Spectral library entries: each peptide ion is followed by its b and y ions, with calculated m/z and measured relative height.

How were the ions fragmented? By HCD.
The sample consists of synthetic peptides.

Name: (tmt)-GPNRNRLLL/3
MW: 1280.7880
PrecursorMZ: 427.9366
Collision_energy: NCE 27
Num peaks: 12
132.102 67 y1
245.186 25 y2
287.192 27 b1
327.698 30 b4++
384.244 100 b2
384.719 10 b5++
392.761 10 y6++
462.770 12 b6++
498.309 20 y8++
514.371 8 y4
575.854 5 b8++
628.414 22 y5

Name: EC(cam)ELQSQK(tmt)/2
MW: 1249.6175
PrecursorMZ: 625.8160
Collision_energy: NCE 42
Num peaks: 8
290.081 36 b2
376.276 73 y1
419.123 15 b3
504.334 36 y2
591.366 100 y3
719.425 38 y4
832.509 13 y5
961.552 6 y6

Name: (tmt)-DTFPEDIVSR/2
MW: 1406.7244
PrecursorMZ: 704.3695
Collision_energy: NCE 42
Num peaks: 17
175.119 69 y1
262.151 18 y2
345.197 64 b1
361.219 11 y3
446.245 54 b2
474.303 100 y4
589.330 20 y5
593.313 71 b3
690.366 2 b4
718.373 2 y6
815.426 21 y7
819.409 8 b5
934.436 64 b6
962.494 8 y8
1047.520 7 b7
1063.542 22 y9
1146.588 1 b8

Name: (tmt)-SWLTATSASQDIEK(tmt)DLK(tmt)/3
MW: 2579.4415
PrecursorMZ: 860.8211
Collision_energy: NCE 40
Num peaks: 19
317.202 71 b1
376.276 100 y1
481.326 12 y4++
489.360 77 y2
503.282 57 b2
602.389 25 y6++
604.387 18 y3
616.366 49 b3
659.903 5 y7++
717.413 33 b4
788.450 25 b5
846.483 11 y11++
889.498 21 b6
932.525 9 y13++
961.645 12 y4
976.530 9 b7
1039.591 6 y15++
1090.687 10 y5
1533.889 6 y9

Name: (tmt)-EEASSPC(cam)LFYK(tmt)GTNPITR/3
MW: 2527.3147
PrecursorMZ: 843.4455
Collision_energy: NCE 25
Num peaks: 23
175.119 54 y1
359.213 31 b1
486.303 29 y4
488.255 35 b2
558.340 13 y8++
559.292 20 b3
639.872 25 y9++
646.325 14 b4
713.406 32 y10++
733.357 44 b5
758.416 42 y7
885.960 77 b11++
898.490 29 y13++
942.006 15 y14++
964.995 23 b13++
985.522 32 y15++
1021.041 62 y16++
1022.017 100 b14++
1085.562 55 y17++
1103.524 18 b8
1115.673 25 y8
1127.085 26 b16++
1278.737 17 y9

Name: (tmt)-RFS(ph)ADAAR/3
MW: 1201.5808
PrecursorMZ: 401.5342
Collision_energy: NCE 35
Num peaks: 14
159.100 2 y3++
175.119 96 y1
193.639 63 b1++
246.156 27 y2
267.173 11 b2++
317.193 100 y3
350.673 3 b3++
386.271 7 b1
432.220 76 y4
443.705 25 b5++
479.223 9 b6++
503.257 31 y5
514.742 3 b7++
533.340 4 b2